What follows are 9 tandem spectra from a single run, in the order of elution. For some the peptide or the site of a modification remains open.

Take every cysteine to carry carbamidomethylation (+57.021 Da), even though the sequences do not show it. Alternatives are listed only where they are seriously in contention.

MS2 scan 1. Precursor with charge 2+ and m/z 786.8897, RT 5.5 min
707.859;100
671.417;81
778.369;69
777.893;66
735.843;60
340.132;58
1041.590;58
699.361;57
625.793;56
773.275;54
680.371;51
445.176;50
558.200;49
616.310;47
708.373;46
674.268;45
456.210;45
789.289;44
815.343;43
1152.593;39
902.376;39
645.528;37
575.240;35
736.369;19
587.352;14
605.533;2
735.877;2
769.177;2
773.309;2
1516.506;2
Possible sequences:
1. SAEDEAADLPTKPTK [probable, 90%]
Mass error: -1.9 ppm
Organism: Mus musculus
Observed mass: 1571.765 Da
Annotated peaks:
707.859	y13^2
671.417	y6
778.369	parent-NH3^2
777.893	parent-H2O^2
1041.590	y10
674.268	b7
789.289	b8
902.376	b9

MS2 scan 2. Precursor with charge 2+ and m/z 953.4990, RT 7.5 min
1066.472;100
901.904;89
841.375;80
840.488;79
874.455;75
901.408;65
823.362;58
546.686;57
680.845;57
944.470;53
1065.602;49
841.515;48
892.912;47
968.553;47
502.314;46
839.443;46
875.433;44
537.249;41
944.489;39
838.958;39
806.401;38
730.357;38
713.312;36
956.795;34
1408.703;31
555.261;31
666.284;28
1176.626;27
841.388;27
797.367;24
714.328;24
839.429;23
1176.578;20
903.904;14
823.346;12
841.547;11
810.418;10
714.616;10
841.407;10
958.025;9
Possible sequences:
1. ASAGPGGGGTQPQPQLNQLK [probable, 90%]
Mass error: +6.8 ppm
Organism: Mus musculus
Observed mass: 1904.983 Da
Annotated peaks:
1066.472	b13
841.375	b11
840.488	y7
874.455	y18^2
823.362	b11-H2O
1065.602	y9
968.553	y8
537.249	b8-H2O
944.489	parent-H2O^2
713.312	b10
555.261	b8
1176.626	y10-NH3
810.418	y16^2

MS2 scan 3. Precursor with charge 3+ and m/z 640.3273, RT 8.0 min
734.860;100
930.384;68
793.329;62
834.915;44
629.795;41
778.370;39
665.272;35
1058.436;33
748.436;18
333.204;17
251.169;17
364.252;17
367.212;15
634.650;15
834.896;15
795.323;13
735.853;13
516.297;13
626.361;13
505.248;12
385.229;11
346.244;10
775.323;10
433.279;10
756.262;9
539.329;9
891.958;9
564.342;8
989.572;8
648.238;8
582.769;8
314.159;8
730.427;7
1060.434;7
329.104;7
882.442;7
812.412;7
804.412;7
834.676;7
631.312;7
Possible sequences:
1. HLLSPLSIQHQCGDSAR [confident, 99%]
Mass error: +6.3 ppm
Organism: Mus musculus
Observed mass: 1917.960 Da
Annotated peaks:
734.860	y13^2
930.384	y8
793.329	y7
834.915	y15^2
629.795	y11^2
778.370	y14^2
665.272	y6
1058.436	y9
748.436	b7
634.650	parent-NH3^3
775.323	y7-H2O
989.572	b9
648.238	y6-NH3
730.427	b7-H2O
882.442	y16-H2O^2

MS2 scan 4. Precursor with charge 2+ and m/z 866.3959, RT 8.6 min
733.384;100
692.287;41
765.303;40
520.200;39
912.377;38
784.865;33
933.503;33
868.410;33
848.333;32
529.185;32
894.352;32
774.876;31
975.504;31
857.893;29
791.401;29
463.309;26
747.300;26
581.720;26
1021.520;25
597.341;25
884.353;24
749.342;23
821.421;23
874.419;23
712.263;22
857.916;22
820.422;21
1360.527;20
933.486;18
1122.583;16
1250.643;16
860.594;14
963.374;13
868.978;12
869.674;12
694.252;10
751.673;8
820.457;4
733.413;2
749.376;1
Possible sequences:
1. FSSCETSLSPYTPQK [probable, 90%]
Mass error: -2.8 ppm
Organism: Mus musculus
Observed mass: 1730.777 Da
Annotated peaks:
733.384	y6
912.377	b8
933.503	y8
894.352	b8-H2O
857.893	parent-NH3^2
749.342	y13^2
712.263	b6
820.422	y7
1250.643	y11
694.252	b6-H2O

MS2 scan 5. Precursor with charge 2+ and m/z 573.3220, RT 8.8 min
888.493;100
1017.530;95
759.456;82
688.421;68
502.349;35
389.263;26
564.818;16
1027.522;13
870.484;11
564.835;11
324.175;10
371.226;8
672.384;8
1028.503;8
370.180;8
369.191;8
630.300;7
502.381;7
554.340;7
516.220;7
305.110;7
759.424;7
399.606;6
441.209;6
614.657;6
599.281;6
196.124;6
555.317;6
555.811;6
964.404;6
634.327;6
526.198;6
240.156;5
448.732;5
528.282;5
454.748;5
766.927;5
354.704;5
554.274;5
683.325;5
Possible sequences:
1. KEEAWLLTR [confident, 99%]
Mass error: +4.7 ppm
Organism: Mus musculus
Observed mass: 1144.629 Da
Annotated peaks:
888.493	y7
1017.530	y8
759.456	y6
688.421	y5
564.818	parent-NH3^2
870.484	b7
371.226	y6-H2O^2
441.209	b4-NH3

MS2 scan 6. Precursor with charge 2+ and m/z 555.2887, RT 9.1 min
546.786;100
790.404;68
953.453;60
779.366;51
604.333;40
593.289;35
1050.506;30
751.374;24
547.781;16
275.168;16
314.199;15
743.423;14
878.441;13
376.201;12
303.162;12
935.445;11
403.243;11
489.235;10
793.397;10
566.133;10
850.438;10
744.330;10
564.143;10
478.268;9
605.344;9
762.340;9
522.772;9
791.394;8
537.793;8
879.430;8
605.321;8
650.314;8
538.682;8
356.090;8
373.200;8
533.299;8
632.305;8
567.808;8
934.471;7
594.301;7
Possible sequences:
1. RYWSWVGR [confident, 99%]
Mass error: +5.6 ppm
Organism: Mus musculus
Observed mass: 1108.563 Da
Annotated peaks:
546.786	parent-NH3^2
790.404	y6
953.453	y7
779.366	b5
604.333	y5
593.289	b4
751.374	a5
878.441	b6
935.445	b7
489.235	b3-NH3
850.438	a6
478.268	a3
762.340	b5-NH3

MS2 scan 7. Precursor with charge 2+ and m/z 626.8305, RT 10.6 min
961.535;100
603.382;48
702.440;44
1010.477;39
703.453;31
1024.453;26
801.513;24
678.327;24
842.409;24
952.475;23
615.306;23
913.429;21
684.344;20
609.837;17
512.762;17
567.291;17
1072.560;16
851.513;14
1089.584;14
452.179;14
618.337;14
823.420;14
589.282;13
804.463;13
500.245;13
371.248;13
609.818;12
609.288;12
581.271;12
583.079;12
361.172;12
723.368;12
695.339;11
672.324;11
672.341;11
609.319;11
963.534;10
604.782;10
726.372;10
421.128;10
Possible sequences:
1. YQCVVLTEIK [confident, 99%]
Mass error: -5.5 ppm
Organism: Mus musculus
Observed mass: 1251.646 Da
Annotated peaks:
961.535	y8
603.382	y5
702.440	y6
801.513	y7
1072.560	y9-NH3
1089.584	y9

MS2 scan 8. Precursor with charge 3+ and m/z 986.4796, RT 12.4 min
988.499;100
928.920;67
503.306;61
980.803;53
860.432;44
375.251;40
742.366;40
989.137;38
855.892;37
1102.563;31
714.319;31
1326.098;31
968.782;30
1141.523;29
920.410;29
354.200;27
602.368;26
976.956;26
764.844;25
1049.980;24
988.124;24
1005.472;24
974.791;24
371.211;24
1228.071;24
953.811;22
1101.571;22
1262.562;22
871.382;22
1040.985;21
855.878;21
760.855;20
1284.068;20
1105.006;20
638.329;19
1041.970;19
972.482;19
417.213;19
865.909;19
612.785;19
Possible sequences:
1. ELAHYQQNQEADTSLQLQEEVQSLR [probable, 90%]
Mass error: +0.2 ppm
Organism: Mus musculus
Observed mass: 2956.417 Da
Annotated peaks:
988.499	y8
928.920	b16^2
980.803	parent-NH3^3
860.432	y7
742.366	b6
855.892	b15-H2O^2
714.319	b12^2
920.410	b16-NH3^2
602.368	y5
976.956	b17-NH3^2
764.844	b13^2
1228.071	b21^2
1101.571	y9
1040.985	b18-NH3^2
1105.006	b19-H2O^2

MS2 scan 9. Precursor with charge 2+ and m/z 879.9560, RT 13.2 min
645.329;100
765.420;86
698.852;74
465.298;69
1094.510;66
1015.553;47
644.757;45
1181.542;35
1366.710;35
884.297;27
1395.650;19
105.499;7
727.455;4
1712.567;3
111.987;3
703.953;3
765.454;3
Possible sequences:
1. HLITLSNSTFTFSYK [possible, 60%]
2. none of these [possible, 40%]
Observed mass: 1757.897 Da
Annotated peaks:
645.329	y5
1094.510	y9
1181.542	y10

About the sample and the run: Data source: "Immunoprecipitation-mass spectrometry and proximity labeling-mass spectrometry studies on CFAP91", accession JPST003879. The sample was obtained from Mus musculus. Recorded for this sample: method: nanoLC-MS/MS, timsTOF Pro. Proteins were subjected to digestion with trypsin.